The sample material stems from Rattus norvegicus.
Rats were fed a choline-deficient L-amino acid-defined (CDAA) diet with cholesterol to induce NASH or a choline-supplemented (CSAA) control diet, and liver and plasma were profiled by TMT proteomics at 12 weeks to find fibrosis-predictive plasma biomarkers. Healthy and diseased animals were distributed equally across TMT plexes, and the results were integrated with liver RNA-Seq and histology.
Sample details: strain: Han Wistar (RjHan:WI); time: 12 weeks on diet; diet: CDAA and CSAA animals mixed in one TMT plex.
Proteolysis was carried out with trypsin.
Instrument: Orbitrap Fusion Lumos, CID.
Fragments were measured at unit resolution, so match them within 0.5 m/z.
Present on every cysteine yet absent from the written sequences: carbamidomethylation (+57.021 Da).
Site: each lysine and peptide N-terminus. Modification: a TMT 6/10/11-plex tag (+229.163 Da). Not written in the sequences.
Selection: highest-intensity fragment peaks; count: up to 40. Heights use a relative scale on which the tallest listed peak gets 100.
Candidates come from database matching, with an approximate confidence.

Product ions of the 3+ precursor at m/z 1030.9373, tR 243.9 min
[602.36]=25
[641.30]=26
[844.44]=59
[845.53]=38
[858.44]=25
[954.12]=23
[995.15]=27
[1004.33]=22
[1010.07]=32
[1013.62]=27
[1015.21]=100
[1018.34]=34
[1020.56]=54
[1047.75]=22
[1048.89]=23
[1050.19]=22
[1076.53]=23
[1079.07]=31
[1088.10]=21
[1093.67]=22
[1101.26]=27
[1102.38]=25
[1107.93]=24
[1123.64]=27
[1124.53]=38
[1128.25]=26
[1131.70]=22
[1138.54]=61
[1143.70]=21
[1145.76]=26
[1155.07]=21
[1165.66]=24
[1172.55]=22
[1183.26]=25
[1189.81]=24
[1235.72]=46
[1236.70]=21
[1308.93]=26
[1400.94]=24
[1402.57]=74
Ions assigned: 602.36 -> b4; 844.44 -> b6; 845.53 -> b6 isotope; 1124.53 -> y18 2+; 1138.54 -> y8; 1165.66 -> b9-NH3; 1235.72 -> y9; 1236.70 -> y9 isotope; 1402.57 -> b22 2+
Assignment: AMAVLEPLQVVITNFPAPKPLDIR
Conf.: 60%
Precursor neutral mass: 3089.790 Da